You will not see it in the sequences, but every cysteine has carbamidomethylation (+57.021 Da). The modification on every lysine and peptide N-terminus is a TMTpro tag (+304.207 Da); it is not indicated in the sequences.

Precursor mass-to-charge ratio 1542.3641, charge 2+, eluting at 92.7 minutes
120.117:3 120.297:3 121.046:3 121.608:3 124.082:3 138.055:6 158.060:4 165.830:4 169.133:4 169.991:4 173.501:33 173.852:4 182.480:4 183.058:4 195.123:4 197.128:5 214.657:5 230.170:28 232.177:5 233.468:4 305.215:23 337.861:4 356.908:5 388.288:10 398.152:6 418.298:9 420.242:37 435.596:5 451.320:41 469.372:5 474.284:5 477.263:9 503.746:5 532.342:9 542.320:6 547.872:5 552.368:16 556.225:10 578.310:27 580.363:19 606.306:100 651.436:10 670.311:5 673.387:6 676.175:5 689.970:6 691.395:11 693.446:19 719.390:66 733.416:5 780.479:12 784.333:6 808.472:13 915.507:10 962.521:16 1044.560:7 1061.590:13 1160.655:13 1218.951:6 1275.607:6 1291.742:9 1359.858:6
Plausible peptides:
1. LNSNTQVVLLSATM(ox)PSDVLEVTK | 0.99
PTMs: oxidation on M14
Precursor error: +1.8 ppm
Observed mass: 3082.714 Da
Order taken from the database: S3-N4, T5-Q6, L9-M14, P15-L19
Fragment matches: 451.320 y1 +K, 552.368 y2 +T, 651.436 y3 +V, 780.479 y4 +E, 1291.742 y9, 418.298 b1 +L, 532.342 b2 +N, 733.416 b4 +SN, 962.521 b6 +TQ, 1061.590 b7 +V, 1160.655 b8 +V, 1044.560 b7-NH3, 305.215 whole tag

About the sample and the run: The sample derives from Rattus norvegicus. The proteins were cleaved with trypsin. The spectra come from Orbitrap Fusion, and fragmentation was by HCD.